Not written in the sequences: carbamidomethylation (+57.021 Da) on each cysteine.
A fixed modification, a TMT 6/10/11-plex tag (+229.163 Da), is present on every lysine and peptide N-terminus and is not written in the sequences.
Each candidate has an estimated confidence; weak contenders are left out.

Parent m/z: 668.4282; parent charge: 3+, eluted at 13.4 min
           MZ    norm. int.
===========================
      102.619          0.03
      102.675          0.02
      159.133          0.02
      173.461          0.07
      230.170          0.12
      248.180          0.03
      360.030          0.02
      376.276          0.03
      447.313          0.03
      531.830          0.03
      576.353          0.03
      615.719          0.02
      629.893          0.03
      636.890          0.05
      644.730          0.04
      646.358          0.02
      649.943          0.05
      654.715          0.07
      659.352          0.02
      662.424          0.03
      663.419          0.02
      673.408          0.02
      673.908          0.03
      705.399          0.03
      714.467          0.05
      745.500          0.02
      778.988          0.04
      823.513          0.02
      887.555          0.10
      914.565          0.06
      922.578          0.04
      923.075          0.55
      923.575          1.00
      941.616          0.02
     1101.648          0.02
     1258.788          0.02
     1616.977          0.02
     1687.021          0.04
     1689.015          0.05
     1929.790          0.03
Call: AKSPVKEEAK (fairly high)
Mods: only the fixed ones; Cleavages seen: 7 of 9; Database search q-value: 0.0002; Source protein: Neurofilament heavy polypeptide (NEFH, P12036); Organism: Homo sapiens; Precursor neutral mass: 2002.263 Da; Residues the ladder does not order: A1-K2, P4-V5
Peaks accounted for: 230.170 [tag ion] | 376.276 [y1] | 447.313 [y2] | 531.830 [y5++] | 576.353 [y3] | 629.893 [y7++] | 649.943 [b6++] | 662.424 [precursor-H2O+++] | 673.408 [y8++] | 673.908 [y8++ isotope] | 705.399 [y4] | 714.467 [b7++] | 745.500 [b3] | 778.988 [b8++] | 941.616 [b5] | 1258.788 [y7]

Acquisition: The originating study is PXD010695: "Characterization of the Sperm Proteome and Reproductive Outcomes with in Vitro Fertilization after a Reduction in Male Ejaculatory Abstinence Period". This sample is of Homo sapiens origin. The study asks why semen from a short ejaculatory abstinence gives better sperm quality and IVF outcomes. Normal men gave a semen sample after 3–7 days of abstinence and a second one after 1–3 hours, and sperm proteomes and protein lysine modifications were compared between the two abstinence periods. The sample: material: sperm from semen; clinical group: normal. The peptides come from proteins digested with trypsin. MS2 spectra: HCD, acquired on Orbitrap Fusion.